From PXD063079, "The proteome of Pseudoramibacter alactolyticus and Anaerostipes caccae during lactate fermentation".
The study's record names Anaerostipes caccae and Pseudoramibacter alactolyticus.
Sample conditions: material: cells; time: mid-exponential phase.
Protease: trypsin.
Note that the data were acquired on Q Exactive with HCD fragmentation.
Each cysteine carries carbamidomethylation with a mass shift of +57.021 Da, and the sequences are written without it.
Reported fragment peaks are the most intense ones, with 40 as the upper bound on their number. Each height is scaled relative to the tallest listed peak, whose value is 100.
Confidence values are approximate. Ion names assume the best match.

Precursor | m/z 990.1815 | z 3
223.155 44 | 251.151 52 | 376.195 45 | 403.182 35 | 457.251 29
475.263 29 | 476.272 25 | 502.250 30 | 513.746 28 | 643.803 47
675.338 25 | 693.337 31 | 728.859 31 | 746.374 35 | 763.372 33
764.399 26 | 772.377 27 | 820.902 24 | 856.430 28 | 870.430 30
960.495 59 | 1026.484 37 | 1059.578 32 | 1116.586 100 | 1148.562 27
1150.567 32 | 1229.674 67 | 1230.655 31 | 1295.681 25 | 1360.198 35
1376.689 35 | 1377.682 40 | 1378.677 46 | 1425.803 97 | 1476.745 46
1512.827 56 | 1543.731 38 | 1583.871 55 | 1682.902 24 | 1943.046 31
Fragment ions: 675.338 is y5 | 746.374 is y6 +A | 960.495 is y8 +TL | 1059.578 is y9 +V | 1116.586 is y10 +G | 1229.674 is y11 +I | 1425.803 is y13 +PV | 1512.827 is y14 +S | 1583.871 is y15 +A | 1682.902 is y16 +V | 1943.046 is y18 +PY | 251.151 is b2 +HL | 1026.484 is b8 | 513.746 is b8^2 | 643.803 is b10^2 +PY | 693.337 is b11^2 +V | 728.859 is b12^2 +A | 1543.731 is b13 +S | 772.377 is b13^2 | 820.902 is b14^2 +P | 870.430 is b15^2 +V | 763.372 is b13-18^2 | 223.155 is a2
Best candidate: HLEFFNTHPYVASPVIGVTLALEEER [almost certain]
Modified residues: none
Formula: C137H206N34O40
Monoisotopic mass: 2967.5131 Da
Bond coverage: 13 of 25
Species: Anaerostipes caccae
Stretches of unproven order: H1-L2, E3-H8, P9-Y10, T19-L20, L22-R26
Likely co-fragmented peptide: SVTDVVDIM[Oxidation]DANILVSGGR [z=2] - 376.195 is y4 | 403.182 is b4 | 475.263 is y5 | 502.250 is b5 | 1376.689 is y13